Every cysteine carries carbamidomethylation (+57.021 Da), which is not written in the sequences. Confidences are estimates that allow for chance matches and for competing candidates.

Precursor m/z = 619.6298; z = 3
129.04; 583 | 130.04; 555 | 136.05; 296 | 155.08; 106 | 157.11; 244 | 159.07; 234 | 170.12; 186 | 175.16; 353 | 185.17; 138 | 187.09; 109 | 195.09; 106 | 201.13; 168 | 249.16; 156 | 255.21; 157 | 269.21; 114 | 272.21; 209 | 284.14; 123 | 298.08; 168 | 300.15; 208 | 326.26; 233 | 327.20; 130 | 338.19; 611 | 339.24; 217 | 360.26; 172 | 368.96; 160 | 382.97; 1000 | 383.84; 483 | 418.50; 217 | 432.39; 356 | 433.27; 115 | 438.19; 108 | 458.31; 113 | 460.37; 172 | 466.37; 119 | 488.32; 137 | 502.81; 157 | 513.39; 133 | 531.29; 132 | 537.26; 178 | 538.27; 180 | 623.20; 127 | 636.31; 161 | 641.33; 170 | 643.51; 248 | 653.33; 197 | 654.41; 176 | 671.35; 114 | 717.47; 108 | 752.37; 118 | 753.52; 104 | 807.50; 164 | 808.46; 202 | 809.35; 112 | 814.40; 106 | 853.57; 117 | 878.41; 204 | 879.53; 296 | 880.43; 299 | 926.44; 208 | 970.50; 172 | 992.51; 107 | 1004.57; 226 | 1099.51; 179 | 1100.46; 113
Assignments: 175.16 -> y1+ +R; 185.17 -> y3++ +GH; 653.33 -> y12++; 807.50 -> b7+; 970.50 -> b8+ +Y; 671.35 -> b12++; 249.16 -> a2+; 136.05 -> immonium Y
Peptide: YLDCLAAYSAVNFGHR
ID confidence: high
Modifications: only the fixed ones
Elemental formula: C83H121N23O24S
Calculated monoisotopic mass: 1855.8676 Da
Mass error: +0.0 ppm
Matched intensity: 12%
Cleavages seen: 6 of 15
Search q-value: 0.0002
Order not fixed by the main ion series: Y1-C4, L5-A7, S9-N12, G14-H15

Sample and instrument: The sample was taken from Mycolicibacterium smegmatis. Sample conditions: material: whole cells; medium: Middlebrook 7H9; time: mid-exponential phase (OD600 0.8); genotype: nagA deletion mutant. Digestion: trypsin. Mass spectrometer used: Orbitrap Fusion. Fragment masses are of low resolution, good to about 0.5 m/z.